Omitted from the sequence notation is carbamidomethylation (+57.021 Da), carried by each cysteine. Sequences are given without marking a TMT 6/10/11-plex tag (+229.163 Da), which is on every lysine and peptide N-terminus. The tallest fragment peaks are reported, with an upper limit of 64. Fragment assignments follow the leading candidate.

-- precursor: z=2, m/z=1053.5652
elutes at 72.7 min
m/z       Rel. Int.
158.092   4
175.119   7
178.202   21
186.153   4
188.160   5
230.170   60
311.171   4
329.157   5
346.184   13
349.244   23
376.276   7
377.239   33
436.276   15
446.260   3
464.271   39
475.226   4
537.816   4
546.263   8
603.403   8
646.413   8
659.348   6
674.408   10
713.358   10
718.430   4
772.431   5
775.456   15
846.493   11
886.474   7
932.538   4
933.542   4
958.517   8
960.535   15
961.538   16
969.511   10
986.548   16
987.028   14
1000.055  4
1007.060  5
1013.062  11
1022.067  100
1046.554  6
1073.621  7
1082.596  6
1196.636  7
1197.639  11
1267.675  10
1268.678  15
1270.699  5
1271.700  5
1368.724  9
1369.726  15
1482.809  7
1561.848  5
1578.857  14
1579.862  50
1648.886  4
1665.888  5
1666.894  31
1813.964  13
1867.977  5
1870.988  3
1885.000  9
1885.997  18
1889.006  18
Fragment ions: 175.119 (y1 +R); 346.184 (y3 +NG); 475.226 (y4 +E); 546.263 (y5 +A); 659.348 (y6 +L); 772.431 (y7 +L); 886.474 (y8 +N); 377.239 (b1 +F); 464.271 (b2 +S); 674.408 (b4 +PL); 775.456 (b5 +T); 846.493 (b6 +A); 960.535 (b7 +N); 1073.621 (b8 +L); 158.092 (y1-NH3); 329.157 (y3-NH3); 969.511 (y9-CH4SO); 1082.596 (y10-CH4SO); 1196.636 (y11-CH4SO); 1267.675 (y12-CH4SO); 1368.724 (y13-CH4SO); 1578.857 (y15-CH4SO); 1665.888 (y16-CH4SO); 446.260 (b2-H2O); 1270.699 (b10-CH4SO); 349.244 (a1); 436.276 (a2); 646.413 (a4); 932.538 (a7); 230.170 (tag ion); 933.542 (a7 isotope); 961.538 (b7 isotope); 1197.639 (y11-CH4SO isotope); 1271.700 (b10-CH4SO isotope)
Proposed sequence: FSPLTANLM[Oxidation]NLLAENGR
Reliability: high, 99%
Modified residues: oxidation on M9
Calculated monoisotopic mass: 2105.1142 Da
Cleavages seen: 14 of 16
Measured neutral mass: 2105.116 Da
Order not shown by the fragments: P3-L4, N15-G16

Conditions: Organism(s): Mus musculus. Recorded for this sample: run type: fraction series; material: liver; genotype: Hlcs floxed; time: 24 h fasted; tmt mix: eGFP-injected control and iCre-injected Hlcs liver knockout; fraction: 12. Proteins were digested with trypsin. Fragmentation was carried out by HCD, with Orbitrap Fusion Lumos as the instrument.